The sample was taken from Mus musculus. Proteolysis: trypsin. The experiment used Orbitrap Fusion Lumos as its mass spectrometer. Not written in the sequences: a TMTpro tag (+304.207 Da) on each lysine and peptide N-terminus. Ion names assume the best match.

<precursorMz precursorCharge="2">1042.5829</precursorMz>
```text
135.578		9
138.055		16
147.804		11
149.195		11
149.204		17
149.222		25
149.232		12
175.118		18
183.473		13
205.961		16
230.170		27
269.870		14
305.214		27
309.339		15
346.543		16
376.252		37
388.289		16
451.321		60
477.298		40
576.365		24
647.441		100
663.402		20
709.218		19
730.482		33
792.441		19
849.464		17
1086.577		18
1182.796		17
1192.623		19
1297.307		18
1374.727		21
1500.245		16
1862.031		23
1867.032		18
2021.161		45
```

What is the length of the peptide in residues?
15 amino acid residues.

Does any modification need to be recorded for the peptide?
Modified: yes (oxidation on M12).

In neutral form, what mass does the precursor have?
2083.151 Da, which is the difference m/z − 1.00728 multiplied by 2.

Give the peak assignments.
y1 +K at 451.32, y3 +PV at 647.44, b1 +A at 376.25, b2 +T at 477.30, b3 +V at 576.37, b4 +S at 663.40, b5 +E at 792.44, b6 +G at 849.46, y4-CH4SO at 730.48, b9-H2O at 1086.58, intact tag at 305.21

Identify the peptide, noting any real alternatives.
ATVSEGPSASVM[+15.9949]PVK
P(correct): 99%